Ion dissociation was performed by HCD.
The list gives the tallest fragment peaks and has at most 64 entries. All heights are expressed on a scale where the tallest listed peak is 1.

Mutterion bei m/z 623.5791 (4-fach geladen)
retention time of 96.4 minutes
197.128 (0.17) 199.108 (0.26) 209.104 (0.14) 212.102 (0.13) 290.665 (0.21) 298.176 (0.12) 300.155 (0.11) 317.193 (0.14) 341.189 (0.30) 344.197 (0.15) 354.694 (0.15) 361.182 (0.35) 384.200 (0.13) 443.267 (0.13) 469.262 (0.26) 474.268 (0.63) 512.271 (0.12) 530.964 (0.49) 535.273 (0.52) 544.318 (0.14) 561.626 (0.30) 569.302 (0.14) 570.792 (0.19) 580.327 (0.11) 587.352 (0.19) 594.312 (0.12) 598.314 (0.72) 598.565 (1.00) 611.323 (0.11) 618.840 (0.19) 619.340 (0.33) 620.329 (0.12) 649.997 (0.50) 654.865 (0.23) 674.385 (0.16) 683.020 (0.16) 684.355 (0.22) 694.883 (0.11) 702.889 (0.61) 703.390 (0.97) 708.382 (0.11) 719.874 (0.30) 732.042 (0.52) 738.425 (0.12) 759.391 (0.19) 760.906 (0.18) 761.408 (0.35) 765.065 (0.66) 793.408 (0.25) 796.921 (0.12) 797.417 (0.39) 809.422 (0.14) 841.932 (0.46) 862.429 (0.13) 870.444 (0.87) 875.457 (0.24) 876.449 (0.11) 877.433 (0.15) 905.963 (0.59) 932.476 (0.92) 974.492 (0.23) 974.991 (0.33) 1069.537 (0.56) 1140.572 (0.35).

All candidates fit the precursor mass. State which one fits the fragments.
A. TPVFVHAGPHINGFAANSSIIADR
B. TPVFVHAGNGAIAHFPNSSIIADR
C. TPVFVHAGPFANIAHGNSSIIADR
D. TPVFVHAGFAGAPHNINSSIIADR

TPVFVHAGPFANIAHGNSSIIADR (C). The b and y ions that match come to 23 for A, 21 for B, 28 for C and 22 for D.

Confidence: 99%
Peak annotations: {"int. PV": 197.128, "b2": 199.108, "int. HA": 209.104, "b3": 298.176, "int. IAD": 300.155, "b6^2": 341.189, "int. PVF": 344.197, "y3": 361.182, "int. FVH": 384.200, "int. PVFV": 443.267, "y4": 474.268, "y10^2": 535.273, "b5": 544.318, "y16^3": 561.626, "y11^2": 570.792, "int. PVFVH": 580.327, "y5": 587.352, "y23^4": 598.314, "y23^4 iso1": 598.565, "y19^3": 649.997, "y6": 674.385, "y20^3": 683.020, "y13^2": 684.355, "y14^2": 719.874, "y21^3": 732.042, "y7": 761.408, "y22^3": 765.065, "y15^2": 793.408, "y23^3": 797.417, "y16^2": 841.932, "y17^2": 870.444, "y8": 875.457, "y18^2": 905.963, "y9": 932.476, "y19^2": 974.492, "y19^2 iso1": 974.991, "y10": 1069.537, "y11": 1140.572}